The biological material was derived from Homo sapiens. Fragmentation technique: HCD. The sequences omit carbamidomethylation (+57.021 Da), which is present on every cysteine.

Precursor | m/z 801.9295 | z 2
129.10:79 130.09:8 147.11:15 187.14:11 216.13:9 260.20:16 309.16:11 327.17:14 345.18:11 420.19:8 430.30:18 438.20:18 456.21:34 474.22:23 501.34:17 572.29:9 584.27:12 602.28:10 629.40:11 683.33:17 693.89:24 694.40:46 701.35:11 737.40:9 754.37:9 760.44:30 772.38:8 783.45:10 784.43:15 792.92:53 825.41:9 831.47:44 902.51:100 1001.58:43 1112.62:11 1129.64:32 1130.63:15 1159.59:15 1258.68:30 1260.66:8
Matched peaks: 147.11 -> y1, 260.20 -> y2, 430.30 -> y4, 501.34 -> y5, 629.40 -> y6, 760.44 -> y7, 831.47 -> y8, 902.51 -> y9, 1001.58 -> y10, 1129.64 -> y11, 1258.68 -> y12, 693.89 -> y13++, 737.40 -> y14++, 345.18 -> b3, 474.22 -> b4, 602.28 -> b5, 701.35 -> b6, 772.38 -> b7, 129.10 -> y1-H2O, 130.09 -> y1-NH3, 1112.62 -> y11-NH3, 327.17 -> b3-H2O, 456.21 -> b4-H2O, 584.27 -> b5-H2O, 683.33 -> b6-H2O, 754.37 -> b7-H2O, 825.41 -> b8-H2O, 792.92 -> prec-H2O++, 216.13 -> internal SK
Suggested sequence: ESKEQVAAMQAGLLK
Assignment confidence: secure, 99%
Monoisotopic mass: 1601.8447 Da; Precursor mass error: -0.2 ppm; Intensity explained: 81%; From protein: E3 ubiquitin-protein ligase HECTD3 (HECTD3, Q5T447); Protein positions: 710-724; Species: Homo sapiens